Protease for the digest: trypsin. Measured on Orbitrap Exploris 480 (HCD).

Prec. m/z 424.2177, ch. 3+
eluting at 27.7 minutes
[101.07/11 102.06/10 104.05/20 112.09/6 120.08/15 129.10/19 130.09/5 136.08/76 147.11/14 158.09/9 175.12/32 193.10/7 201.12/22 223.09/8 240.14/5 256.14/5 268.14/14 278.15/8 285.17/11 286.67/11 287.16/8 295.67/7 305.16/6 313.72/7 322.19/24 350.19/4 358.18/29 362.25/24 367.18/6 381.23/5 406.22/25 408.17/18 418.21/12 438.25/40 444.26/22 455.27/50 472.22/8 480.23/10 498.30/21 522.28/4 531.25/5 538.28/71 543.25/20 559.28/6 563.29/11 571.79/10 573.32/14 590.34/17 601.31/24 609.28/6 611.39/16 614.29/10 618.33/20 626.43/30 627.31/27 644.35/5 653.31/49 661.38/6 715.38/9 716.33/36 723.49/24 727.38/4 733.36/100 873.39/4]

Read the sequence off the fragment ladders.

The neutral mass of the precursor (m/z 424.2177, 3+) is 1269.631 Da.

Stepping through the y ions from the C-terminus, beginning from water plus a proton (19.018):
y1 175.12: +156.10 = R
y2 322.19: +147.07 = F
y4 538.28: +216.09 = possibly C + L/I, or D + T, or E + S (order not shown)
y5 653.31: +115.03 = D
y7 873.39: +220.08 = possibly G + Y (order not shown)
Spacing between the final y ion and MH+: 397.25 = a stretch that the mass alone does not identify

b ions, from the N-terminus, starting at a proton (1.007):
b2 285.17: +284.16 = possibly Q + R (order not shown)
b4 455.27: +170.10 = possibly A + V, or G + L/I (order not shown)
b5 618.33: +163.06 = Y
b6 733.36: +115.03 = D

From b 285.17, y 873.39 and the neutral mass: 113.09 = L/I
From b 455.27, y 873.39 and the neutral mass: 57.01 = G

From these steps alone: (284.16 Da)LGYD(216.09 Da)FR. Mass does not tell L from I, so L stands for either.

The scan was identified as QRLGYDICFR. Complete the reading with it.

QR weighs 284.160, for the gap of 284.16.
IC weighs 216.093, for the gap of 216.09.
Peptide mass: 1269.629 Da (calculated).

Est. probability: 99%
Labelled peaks: y1 at 175.12 | y2 at 322.19 | y4 at 538.28 | y5 at 653.31 | y7 at 873.39 | y9++ at 571.79 | b2 at 285.17 | b4 at 455.27 | b5 at 618.33 | b6 at 733.36 | b6++ at 367.18 | y1-NH3 at 158.09 | y2-NH3 at 305.16 | y3-NH3 at 408.17 | b2-NH3 at 268.14 | b3-NH3 at 381.23 | b4-NH3 at 438.25 | b5-NH3 at 601.31 | b6-NH3 at 716.33 | b6-H2O++ at 358.18 | a1 at 101.07 | a5 at 590.34 | precursor-H2O+++ at 418.21 | immonium R-NH3 at 112.09 | immonium F at 120.08 | immonium Y at 136.08